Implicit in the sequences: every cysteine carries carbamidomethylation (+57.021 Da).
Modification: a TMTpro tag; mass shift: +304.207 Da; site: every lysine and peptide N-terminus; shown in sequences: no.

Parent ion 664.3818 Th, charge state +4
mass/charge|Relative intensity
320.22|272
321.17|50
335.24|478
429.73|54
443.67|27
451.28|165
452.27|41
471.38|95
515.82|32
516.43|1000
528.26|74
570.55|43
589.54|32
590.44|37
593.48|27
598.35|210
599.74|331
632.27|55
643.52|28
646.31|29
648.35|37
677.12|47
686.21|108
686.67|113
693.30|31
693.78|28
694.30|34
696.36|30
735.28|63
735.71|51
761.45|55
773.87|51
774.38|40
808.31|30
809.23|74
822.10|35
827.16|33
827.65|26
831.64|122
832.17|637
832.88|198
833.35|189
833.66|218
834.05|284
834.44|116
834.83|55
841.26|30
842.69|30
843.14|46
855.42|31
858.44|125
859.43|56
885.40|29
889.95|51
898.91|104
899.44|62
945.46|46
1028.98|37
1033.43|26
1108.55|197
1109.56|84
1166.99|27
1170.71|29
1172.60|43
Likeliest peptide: QRPAEIKDYSPYFK
Conf.: near certain
Close rivals: none
Modifications: only the fixed ones | Formula: C105[13C]21H195N23[15N]6O32 | Calculated mass: 2653.5050 Da | Error: -2.6 ppm | Matched intensity: 39% | Bond coverage: 7 of 13 | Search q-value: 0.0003 | Measured neutral mass: 2653.498 Da | Residues the ladder does not order: Q1-E5, I6-D8
Assignments:
- 451.28: y1
- 598.35: y2
- 761.45: y3
- 858.44: y4
- 429.73: y4++
- 945.46: y5
- 1108.55: y6
- 443.67: b5++
- 516.43: b8+++
- 855.42: b9++
- 898.91: b10++
- 599.74: b10+++
- 1028.98: b12++
- 686.67: b12+++
- 452.27: y1 M+1
- 859.43: y4 M+1
- 1109.56: y6 M+1

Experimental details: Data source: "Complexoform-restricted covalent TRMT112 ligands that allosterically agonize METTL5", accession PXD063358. This one is from Homo sapiens. Experimental condition: strain: Ramos; material: cells; extract: streptavidin enrichment of probe-labelled proteins (protein-directed ABPP); method: TMT multiplex, MS3, Orbitrap; multiplexed conditions: DMSO or competitors FWG-1A, FWG-1B, FWG-2A, FWG-2B (50 µM, 3 h) followed by alkyne probes FWG-3A, FWG-3B, FWG-4A, FWG-4B (10 µM, 1 h); fraction: 09. Digestion enzyme: trypsin. Spectra were acquired by CID fragmentation. The fragment scans are low resolution (about ±0.5 m/z).